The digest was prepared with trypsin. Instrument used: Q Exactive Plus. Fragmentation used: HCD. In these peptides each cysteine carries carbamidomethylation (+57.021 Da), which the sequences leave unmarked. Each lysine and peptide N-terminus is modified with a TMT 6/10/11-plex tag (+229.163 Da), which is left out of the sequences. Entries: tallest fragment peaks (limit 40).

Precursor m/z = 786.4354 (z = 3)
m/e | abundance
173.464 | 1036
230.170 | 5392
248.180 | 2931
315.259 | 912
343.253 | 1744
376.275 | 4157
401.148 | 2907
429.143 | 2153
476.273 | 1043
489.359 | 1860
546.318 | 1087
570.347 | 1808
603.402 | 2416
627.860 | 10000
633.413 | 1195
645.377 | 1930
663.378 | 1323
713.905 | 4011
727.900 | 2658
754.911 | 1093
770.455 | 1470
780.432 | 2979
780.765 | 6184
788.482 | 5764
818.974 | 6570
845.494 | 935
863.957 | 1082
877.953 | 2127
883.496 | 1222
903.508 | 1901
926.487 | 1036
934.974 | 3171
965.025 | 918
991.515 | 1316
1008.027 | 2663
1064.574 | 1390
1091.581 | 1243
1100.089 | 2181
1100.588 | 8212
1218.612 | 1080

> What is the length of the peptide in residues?
A total of 14 residues.

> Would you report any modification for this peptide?
No.

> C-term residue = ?
Lysine, written K.

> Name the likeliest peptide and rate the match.
  IYKFEDAEDGQNIK, 99%

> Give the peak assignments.
376.275 -> y1, 489.359 -> y2, 603.402 -> y3, 788.482 -> y5, 903.508 -> y6, 1218.612 -> y9, 926.487 -> y12++, 1008.027 -> y13++, 343.253 -> b1, 570.347 -> b5++, 627.860 -> b6++, 663.378 -> b7++, 727.900 -> b8++, 877.953 -> b11++, 934.974 -> b12++, 991.515 -> b13++, 315.259 -> a1, 780.432 -> prec-H2O+++, 780.765 -> prec-NH3+++, 230.170 -> intact tag

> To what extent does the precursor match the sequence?
Theoretical m/z = 786.4367, thus error = -1.7 ppm.